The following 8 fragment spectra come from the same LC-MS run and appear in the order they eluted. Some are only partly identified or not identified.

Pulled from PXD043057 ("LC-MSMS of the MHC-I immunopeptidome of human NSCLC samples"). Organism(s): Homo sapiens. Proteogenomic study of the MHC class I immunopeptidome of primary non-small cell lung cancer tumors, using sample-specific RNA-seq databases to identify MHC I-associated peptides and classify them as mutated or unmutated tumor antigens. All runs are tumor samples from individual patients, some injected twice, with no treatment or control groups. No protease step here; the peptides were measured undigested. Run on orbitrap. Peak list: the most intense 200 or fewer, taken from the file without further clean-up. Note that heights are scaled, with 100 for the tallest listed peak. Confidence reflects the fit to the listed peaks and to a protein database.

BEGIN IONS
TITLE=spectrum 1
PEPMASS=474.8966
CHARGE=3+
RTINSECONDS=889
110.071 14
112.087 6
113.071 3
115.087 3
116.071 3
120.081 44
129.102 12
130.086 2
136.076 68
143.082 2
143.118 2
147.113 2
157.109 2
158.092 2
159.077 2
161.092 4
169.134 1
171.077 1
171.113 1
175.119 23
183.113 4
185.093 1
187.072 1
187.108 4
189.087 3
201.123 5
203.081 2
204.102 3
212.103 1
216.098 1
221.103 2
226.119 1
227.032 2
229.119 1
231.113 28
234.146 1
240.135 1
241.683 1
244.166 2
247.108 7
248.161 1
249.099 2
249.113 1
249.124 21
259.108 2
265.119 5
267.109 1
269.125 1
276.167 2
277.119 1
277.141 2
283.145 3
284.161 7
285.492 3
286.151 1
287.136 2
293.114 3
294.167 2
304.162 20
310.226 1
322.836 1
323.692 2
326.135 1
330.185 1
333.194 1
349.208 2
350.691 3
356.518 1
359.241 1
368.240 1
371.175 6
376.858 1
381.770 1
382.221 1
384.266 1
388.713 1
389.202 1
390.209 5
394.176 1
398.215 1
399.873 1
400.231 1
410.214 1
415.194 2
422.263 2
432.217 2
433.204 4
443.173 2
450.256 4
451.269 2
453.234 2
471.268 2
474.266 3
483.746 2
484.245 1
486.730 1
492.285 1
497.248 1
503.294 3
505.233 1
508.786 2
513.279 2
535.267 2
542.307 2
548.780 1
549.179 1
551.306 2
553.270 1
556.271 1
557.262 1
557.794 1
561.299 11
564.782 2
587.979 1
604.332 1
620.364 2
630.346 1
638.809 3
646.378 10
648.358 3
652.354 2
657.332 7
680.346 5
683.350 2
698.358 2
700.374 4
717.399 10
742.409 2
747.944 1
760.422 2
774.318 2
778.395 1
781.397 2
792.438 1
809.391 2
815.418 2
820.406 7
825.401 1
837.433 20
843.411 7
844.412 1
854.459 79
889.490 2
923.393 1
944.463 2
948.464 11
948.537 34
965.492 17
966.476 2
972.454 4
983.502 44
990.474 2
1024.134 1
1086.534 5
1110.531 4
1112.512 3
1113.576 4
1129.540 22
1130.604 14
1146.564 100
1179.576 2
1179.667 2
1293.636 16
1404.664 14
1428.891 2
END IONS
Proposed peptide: EFYEHRKEER 0.99
Modifications: none
Monoisotopic mass: 1421.6688 Da
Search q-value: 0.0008
Stretches of unproven order: none
Ion assignments: y8 1146.564; y6 854.459; Y immonium 136.076; F immonium 120.081; y7 983.502; y1 175.119; y8-NH3 1129.540; a2 249.124; y2 304.162; y6-NH3 837.433; y7-H2O 965.492; y9 1293.636; H immonium 110.071; y4 561.299; y5 717.399; R-NH3 immonium 112.087; internal YE-CO 265.119; y5-NH3 700.374; y3 433.204; y5-NH3^2 350.691; y9-NH3^2 638.809; internal YE 293.114; internal EHRK 551.306; b7 990.474; internal EH-H2O 249.099; b2-H2O 259.108; y3-H2O 415.194; internal HRK 422.263; y7-NH3 966.476; y1-H2O 157.109; internal HR 294.167; y7-NH3^2 483.746; y8-H2O^2 564.782; y2-NH3 287.136; y1-NH3 158.092; y2-H2O 286.151; b2 277.119; internal EH 267.109; y7-NH3^2 M+1 484.245
Probably co-isolated: TSNPVTTTK (2+, m/z 474.75): y1 147.113; b2 189.087; y2 248.161; y3 349.208; y4 450.256; y6 646.378; y7 760.422

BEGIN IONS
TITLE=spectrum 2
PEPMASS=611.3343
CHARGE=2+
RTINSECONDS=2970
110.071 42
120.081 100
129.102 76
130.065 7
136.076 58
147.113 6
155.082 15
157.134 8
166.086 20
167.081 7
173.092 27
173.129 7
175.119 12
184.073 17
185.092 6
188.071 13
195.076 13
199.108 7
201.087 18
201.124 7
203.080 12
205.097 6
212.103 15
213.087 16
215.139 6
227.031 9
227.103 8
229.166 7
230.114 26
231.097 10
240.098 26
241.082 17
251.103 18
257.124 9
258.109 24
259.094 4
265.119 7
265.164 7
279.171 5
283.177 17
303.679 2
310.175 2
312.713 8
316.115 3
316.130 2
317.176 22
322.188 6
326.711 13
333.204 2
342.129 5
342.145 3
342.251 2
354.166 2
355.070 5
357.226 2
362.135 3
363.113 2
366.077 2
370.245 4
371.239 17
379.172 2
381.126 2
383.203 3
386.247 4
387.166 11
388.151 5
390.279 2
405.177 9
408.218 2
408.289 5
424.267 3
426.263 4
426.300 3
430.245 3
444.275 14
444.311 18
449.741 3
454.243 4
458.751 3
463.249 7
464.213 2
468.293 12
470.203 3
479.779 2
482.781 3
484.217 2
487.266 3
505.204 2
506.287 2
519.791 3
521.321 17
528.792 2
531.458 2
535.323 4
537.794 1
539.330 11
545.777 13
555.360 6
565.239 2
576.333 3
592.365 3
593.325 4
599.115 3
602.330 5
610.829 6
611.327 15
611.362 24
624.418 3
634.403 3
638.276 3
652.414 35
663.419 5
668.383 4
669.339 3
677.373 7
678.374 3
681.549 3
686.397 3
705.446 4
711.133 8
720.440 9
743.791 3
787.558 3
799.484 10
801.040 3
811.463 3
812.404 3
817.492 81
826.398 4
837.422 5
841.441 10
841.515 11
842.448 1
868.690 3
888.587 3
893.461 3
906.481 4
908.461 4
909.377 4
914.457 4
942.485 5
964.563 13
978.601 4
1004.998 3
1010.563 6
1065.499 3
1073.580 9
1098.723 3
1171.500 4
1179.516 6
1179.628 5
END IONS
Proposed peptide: QEFPGKGKALF 0.99
Modifications: none
Monoisotopic mass: 1220.6554 Da
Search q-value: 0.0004
Stretches of unproven order: Q1-E2, G7-A9
Ion assignments: F immonium 120.081; y8 817.492; a2 230.114; b2-H2O 240.098; b2 258.109; y1 166.086; internal GKGK 371.239; internal PGK 283.177; b2-NH3 241.082; y9 964.563; internal PGKGK 468.293; internal PGKGKA 539.330; b3-H2O 387.166; y7 720.440; b3 405.177; b9-H2O^2 463.249; y2 279.171; parent-H2O^2 602.330; y6 663.419; b3-NH3 388.151; internal GKAL 370.245; y5 535.323; b10-H2O^2 519.791; b6-H2O 669.339; y9^2 482.781; internal FPGK 430.245; b4-H2O 484.217; b10^2 528.792

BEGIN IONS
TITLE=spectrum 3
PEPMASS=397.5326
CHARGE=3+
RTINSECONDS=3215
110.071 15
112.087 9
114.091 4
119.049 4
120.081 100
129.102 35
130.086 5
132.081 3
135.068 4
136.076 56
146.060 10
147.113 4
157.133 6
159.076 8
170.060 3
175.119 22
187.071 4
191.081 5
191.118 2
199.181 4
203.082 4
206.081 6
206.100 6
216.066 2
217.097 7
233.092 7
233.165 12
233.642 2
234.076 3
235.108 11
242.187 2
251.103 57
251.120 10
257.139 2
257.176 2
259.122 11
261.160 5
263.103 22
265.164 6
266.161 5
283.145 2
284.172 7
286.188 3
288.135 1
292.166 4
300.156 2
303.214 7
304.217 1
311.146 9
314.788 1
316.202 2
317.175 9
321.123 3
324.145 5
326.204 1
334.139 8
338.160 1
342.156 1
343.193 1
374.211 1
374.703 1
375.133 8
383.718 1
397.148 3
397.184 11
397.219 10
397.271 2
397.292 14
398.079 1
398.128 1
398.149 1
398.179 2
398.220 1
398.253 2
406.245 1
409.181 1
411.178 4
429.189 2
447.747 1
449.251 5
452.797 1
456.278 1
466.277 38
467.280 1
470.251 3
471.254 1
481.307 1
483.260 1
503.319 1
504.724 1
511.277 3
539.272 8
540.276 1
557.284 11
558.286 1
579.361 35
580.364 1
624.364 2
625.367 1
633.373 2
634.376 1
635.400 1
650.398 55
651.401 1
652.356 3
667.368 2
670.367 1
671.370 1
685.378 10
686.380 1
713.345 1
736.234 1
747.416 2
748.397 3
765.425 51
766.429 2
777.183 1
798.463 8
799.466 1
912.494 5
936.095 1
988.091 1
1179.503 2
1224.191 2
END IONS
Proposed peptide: DYFDALYKR 0.99
Modifications: none
Monoisotopic mass: 1189.5768 Da
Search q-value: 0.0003
Stretches of unproven order: D1-Y2
Ion assignments: F immonium 120.081; a2 251.103; Y immonium 136.076; y5 650.398; y6 765.425; y3 466.277; y4 579.361; internal FD 263.103; y1 175.119; internal FD-CO 235.108; R-NH3 immonium 112.087; internal DA-CO 159.076; internal FDA 334.139; y2 303.214; y7 912.494; y3-NH3 449.251; internal YK 292.166; internal DA 187.071; y2-NH3 286.188; y6-NH3 748.397; y6 M+1 766.429; internal DAL 300.156; y5-NH3 633.373; y3^2 233.642; y6-H2O 747.416; y5-NH3 M+1 634.376; y6-NH3^2 374.703; y7-H2O^2 447.747; y6-H2O^2 374.211; y5 M+1 651.401; y3 M+1 467.280; y2 M+1 304.217; y4 M+1 580.364

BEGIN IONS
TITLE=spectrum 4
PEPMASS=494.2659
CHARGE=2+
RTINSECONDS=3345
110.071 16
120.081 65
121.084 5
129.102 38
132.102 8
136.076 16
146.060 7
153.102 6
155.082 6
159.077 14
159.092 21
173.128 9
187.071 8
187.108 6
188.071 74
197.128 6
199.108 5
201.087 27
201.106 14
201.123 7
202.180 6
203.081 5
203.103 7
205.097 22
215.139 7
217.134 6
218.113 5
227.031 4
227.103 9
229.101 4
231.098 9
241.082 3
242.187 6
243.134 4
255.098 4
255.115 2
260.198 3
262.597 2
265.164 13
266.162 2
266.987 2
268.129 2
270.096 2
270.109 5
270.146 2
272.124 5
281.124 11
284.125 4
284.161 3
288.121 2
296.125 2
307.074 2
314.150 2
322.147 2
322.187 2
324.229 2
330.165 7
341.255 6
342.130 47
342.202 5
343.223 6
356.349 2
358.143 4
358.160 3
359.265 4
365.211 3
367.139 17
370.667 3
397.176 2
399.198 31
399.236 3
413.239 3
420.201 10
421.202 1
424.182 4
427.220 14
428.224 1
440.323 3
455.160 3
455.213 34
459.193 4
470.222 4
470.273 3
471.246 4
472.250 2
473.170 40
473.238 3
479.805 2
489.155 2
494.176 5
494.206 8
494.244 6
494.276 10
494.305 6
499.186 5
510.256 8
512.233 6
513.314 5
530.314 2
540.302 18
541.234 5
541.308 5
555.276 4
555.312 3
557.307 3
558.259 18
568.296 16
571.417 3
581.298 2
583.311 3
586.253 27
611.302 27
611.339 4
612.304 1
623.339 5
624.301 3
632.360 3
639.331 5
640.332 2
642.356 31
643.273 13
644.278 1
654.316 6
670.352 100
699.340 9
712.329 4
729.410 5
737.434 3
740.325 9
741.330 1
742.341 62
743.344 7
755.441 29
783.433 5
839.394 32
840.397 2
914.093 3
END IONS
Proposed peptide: none found

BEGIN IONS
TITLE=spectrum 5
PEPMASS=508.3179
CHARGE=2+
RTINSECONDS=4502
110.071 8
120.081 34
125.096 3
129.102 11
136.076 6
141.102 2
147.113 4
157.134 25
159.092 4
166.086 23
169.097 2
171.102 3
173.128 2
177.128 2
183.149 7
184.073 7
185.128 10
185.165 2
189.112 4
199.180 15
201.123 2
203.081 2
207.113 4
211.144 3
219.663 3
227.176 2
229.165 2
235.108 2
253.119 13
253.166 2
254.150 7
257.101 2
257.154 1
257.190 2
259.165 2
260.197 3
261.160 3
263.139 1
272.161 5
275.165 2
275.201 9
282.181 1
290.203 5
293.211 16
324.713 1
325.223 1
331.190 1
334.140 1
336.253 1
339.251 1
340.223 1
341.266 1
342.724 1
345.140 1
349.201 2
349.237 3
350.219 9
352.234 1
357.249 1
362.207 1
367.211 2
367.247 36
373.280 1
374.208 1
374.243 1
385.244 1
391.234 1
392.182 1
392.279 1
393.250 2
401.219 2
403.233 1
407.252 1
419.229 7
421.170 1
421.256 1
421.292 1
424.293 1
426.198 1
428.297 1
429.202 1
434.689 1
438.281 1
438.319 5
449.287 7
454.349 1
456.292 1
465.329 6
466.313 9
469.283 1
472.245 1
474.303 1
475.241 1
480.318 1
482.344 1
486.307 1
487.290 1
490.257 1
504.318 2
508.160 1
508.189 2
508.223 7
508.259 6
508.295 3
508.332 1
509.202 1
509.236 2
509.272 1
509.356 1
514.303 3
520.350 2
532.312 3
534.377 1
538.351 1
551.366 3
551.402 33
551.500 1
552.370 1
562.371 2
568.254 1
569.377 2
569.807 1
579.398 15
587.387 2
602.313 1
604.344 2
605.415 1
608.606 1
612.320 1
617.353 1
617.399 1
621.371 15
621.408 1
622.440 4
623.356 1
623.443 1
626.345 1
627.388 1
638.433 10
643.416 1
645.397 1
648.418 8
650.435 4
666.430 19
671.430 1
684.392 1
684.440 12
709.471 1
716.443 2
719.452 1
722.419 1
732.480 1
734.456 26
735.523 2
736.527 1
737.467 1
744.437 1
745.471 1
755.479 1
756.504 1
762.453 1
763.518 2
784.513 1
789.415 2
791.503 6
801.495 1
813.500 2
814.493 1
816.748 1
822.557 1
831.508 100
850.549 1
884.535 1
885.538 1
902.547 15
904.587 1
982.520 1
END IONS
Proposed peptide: IAPLRVLSF 0.99
Modifications: none
Monoisotopic mass: 1014.6226 Da
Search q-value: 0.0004
Stretches of unproven order: none
Ion assignments: y7 831.508; internal PLR 367.247; F immonium 120.081; y6 734.456; a2 157.134; y1 166.086; internal PLRVLS 666.430; y8 902.547; internal PLRVL 579.398; y5 621.371; y2 253.119; b2 185.128; internal PLRV 466.313; internal PL-CO 183.149; a6 622.440; b6 650.435; b5 551.366; internal PL 211.144; internal LS 201.123; y6-H2O 716.443; a7 735.523; y2-H2O 235.108; y5-NH3 604.344; y7-H2O 813.500; b7 763.518; internal AP 169.097; internal AP-CO 141.102; internal LS-CO 173.128; a8 822.557; b3 282.181; internal APLR 438.281; y7-H2O^2 407.252; y8-H2O 884.535; b8 850.549; internal RVLS 456.292; internal LRVL 482.344; y8-H2O M+1 885.538; a7 M+1 736.527; a6 M+1 623.443; b5 M+1 552.370

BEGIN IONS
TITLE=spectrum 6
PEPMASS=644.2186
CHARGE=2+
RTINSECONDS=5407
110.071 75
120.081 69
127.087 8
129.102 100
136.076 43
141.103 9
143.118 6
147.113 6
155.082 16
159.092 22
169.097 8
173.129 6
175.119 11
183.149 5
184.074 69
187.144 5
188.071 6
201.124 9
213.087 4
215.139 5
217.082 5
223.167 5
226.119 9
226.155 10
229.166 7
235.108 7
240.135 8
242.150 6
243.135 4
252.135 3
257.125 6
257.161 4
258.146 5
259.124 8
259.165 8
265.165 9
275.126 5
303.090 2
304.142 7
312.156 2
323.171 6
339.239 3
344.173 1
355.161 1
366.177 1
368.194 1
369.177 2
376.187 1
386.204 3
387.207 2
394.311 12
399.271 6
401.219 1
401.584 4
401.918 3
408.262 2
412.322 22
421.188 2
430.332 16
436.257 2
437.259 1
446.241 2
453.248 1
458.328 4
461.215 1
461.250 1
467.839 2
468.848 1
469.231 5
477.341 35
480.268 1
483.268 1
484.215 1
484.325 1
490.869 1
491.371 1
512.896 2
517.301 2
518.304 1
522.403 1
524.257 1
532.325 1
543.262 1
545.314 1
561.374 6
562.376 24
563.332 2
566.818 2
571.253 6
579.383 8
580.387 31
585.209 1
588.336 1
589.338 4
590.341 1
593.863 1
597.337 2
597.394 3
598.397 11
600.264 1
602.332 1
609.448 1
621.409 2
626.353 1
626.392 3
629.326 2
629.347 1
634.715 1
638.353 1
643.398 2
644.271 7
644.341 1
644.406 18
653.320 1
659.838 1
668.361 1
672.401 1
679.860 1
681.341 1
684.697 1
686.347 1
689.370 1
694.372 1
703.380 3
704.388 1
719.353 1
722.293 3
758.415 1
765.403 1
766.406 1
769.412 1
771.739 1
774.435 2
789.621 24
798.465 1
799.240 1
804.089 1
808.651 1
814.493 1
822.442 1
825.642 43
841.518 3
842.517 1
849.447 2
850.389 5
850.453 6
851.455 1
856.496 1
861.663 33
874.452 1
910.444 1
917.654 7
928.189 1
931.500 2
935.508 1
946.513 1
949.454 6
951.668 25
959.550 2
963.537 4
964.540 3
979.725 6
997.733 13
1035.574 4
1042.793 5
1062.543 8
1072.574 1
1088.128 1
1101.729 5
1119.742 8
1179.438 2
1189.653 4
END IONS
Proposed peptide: unassigned

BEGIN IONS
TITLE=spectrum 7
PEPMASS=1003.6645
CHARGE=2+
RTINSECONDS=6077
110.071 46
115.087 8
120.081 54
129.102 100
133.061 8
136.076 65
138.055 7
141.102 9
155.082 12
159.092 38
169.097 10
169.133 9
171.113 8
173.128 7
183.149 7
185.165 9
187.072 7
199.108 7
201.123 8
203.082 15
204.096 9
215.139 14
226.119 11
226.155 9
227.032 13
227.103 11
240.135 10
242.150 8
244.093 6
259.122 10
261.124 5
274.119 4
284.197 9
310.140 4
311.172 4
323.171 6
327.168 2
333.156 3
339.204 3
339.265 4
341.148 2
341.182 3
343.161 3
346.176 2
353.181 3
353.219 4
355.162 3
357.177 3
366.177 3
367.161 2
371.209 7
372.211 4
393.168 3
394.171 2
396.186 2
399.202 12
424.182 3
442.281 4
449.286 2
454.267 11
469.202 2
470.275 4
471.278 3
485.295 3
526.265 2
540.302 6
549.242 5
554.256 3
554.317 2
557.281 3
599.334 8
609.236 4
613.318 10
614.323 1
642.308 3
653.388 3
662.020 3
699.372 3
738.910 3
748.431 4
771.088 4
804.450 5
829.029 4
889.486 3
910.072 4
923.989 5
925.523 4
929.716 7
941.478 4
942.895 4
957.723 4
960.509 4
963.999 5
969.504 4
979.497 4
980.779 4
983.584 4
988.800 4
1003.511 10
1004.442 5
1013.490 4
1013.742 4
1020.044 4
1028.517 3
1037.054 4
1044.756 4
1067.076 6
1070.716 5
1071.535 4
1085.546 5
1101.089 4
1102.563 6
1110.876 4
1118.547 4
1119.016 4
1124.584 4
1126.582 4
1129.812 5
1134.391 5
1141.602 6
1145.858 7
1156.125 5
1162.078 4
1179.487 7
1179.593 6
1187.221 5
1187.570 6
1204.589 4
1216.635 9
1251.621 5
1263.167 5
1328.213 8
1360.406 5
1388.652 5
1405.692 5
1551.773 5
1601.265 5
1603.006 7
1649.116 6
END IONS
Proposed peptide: unassigned

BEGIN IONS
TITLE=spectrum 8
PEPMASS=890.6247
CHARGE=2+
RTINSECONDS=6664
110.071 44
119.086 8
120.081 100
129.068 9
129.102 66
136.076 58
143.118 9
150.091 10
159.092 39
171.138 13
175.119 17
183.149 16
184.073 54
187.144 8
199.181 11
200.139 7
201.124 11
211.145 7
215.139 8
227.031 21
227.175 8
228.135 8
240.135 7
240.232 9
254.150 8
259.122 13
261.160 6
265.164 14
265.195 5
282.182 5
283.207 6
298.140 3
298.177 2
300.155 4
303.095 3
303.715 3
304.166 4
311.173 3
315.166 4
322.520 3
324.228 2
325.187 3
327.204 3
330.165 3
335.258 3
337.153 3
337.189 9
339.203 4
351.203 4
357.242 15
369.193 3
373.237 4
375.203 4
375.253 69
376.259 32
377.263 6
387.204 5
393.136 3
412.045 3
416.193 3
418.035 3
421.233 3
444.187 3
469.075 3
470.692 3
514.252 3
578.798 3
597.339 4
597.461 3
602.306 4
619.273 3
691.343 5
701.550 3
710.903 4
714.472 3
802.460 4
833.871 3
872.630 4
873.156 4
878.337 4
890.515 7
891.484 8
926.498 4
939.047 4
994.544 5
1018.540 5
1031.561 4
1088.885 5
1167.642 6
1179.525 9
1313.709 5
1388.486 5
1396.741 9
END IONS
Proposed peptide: no peptide assigned